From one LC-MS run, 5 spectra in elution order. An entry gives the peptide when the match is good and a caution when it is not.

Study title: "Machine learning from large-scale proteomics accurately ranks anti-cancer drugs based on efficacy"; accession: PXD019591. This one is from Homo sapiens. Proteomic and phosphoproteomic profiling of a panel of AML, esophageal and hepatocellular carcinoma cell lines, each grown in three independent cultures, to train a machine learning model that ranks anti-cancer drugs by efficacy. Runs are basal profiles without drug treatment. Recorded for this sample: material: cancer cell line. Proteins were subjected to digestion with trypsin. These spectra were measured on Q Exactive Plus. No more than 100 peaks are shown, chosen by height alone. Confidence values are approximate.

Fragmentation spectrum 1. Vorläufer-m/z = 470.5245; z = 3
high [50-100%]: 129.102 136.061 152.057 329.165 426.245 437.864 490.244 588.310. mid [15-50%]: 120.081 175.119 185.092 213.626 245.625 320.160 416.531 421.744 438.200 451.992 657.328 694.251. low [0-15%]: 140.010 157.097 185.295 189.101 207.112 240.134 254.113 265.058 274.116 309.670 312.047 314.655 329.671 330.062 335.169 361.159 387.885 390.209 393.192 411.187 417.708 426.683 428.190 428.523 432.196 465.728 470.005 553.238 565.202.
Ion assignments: y1 at 175.119, y3 at 393.192, y4 at 490.244, y4++ at 245.625, y5++ at 309.670, y7++ at 417.708, y4-CH4SO at 426.245, y4-CH4SO++ at 213.626, b5-H3PO4 at 565.202, b6-H3PO4 at 694.251, a1 at 140.010, precursor-H3PO4+++ at 437.864, F immonium at 120.081, precursor-H3PO4+++ 13C at 438.200
Candidates:
  S[Phospho]FTC[Carbamidomethyl]SEKPM[Oxidation]AR: more likely than not, 70%
  SFT[Phospho]C[Carbamidomethyl]SEKPM[Oxidation]AR: less likely, 20%
  SFTC[Carbamidomethyl]S[Phospho]EKPM[Oxidation]AR: less likely, 10%

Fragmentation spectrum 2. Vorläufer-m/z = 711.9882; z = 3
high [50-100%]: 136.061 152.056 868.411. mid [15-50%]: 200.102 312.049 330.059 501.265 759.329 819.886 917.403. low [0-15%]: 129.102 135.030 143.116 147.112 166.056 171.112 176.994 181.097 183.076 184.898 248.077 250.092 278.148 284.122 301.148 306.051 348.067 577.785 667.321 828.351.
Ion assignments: no assignments
Candidates: no confident match

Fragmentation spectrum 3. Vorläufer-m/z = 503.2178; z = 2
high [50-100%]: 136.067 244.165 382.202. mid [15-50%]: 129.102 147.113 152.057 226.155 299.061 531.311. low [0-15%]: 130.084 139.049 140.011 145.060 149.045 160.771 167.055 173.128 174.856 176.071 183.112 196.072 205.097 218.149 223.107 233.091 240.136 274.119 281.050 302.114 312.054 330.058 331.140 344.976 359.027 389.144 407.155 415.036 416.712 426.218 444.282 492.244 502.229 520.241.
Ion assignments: y1 at 147.113, y2 at 244.165, y4 at 444.282, y5 at 531.311, b2 at 145.060, b3 at 312.054, y1-H2O at 129.102, y1-NH3 at 130.084, y2-H2O at 226.155, y7-H3PO4++ at 382.202
Candidates:
  GSS[Phospho]YSSIPK: almost certain, 98%

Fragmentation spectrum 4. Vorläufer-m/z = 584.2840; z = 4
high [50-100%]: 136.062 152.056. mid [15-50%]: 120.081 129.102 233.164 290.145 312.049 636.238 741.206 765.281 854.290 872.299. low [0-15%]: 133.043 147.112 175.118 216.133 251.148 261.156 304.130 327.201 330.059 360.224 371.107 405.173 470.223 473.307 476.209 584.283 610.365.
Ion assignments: no assignments
Candidates: unknown
Some peaks fit a peptide that may have been co-isolated: EC[Carbamidomethyl]C[Carbamidomethyl]HGDLLEC[Carbamidomethyl]ADDR [z=3] - y1 at 175.118, y2 at 290.145, y3 at 405.173, y4 at 476.209, y5 at 636.238, y6 at 765.281, b7 at 872.299

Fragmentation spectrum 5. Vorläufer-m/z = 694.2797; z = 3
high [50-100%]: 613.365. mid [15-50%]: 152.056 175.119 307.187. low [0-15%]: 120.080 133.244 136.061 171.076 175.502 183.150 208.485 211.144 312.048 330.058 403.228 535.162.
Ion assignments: y1 at 175.119, y3 at 403.228, y5 at 613.365, y5++ at 307.187, b9-H3PO4++ at 535.162, LP-CO internal at 183.150, LP internal at 211.144
Candidates:
  S[Phospho]QSSHS[Phospho]YDDSTLPLIDR: less likely, 10%
  S[Phospho]QSS[Phospho]HSYDDSTLPLIDR: less likely, 10%
  S[Phospho]QS[Phospho]SHSYDDSTLPLIDR: less likely, 10%
  S[Phospho]QSSHSYDDS[Phospho]TLPLIDR: less likely, 10%